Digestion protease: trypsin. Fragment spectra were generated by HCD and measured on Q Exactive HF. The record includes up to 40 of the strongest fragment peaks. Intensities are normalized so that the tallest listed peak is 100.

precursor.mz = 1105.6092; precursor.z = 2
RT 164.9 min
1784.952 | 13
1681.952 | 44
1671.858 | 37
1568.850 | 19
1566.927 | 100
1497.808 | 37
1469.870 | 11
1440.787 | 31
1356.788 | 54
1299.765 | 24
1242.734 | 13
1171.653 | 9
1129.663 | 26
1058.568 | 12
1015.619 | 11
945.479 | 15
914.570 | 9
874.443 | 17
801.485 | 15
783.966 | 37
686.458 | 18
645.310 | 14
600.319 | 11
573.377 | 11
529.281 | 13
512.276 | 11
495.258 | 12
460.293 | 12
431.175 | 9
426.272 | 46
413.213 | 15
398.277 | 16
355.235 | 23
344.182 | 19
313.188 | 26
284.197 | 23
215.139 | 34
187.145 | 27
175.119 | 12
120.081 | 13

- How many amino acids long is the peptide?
  Number of residues: 23.

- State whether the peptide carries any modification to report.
  No modifications to list.

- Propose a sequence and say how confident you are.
  GLIAAICAGPTALLAHEIGFGSK, confident, 99%

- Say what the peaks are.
  b5 (426.272), y17 (1671.858), y15 (1497.808), y14 (1440.787), b3 (284.197), b4 (355.235), y16 (1568.850), y8 (874.443), a5 (398.277), y9 (945.479), Imm-F (120.081), y18 (1784.952), y5 (495.258), y10 (1058.568), y11 (1171.653)

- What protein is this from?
  Parkinson disease protein 7 (PARK7, Q99497), residues 100 to 122.